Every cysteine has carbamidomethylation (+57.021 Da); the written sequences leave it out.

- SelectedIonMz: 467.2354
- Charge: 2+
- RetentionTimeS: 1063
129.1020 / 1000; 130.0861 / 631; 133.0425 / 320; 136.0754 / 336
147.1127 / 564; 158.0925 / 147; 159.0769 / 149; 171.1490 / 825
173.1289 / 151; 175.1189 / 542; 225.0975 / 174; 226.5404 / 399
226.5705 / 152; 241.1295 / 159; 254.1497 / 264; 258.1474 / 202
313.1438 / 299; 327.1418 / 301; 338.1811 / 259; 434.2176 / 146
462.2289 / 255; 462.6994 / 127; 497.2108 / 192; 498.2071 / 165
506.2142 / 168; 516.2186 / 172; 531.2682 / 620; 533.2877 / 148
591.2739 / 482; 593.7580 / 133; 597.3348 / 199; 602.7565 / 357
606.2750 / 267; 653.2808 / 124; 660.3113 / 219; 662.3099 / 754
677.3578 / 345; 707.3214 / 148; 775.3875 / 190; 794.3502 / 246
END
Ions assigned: y1 175.1189 | y4 462.2289 | y5 591.2739 | y6 662.3099 | y7 775.3875 | b2 159.0769 | y1-NH3 158.0925 | b3-H2O 254.1497
Peptide candidates:
- ASLAETEGR (confident, 99%)
Elemental formula: C37H64N12O16
Theoretical neutral mass: 932.4563 Da
Mass error: -0.1 ppm
Matched intensity: 23%
Cleavages seen: 5 of 8
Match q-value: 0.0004
Protein's organism: Homo sapiens
Precursor neutral mass: 932.456 Da

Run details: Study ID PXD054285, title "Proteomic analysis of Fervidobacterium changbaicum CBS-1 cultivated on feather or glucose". Organism of origin: Fervidobacterium changbaicum. Experimental condition: strain: CBS-1; genome: CP026721. The digesting enzyme was trypsin. Acquired on Orbitrap Exploris 480.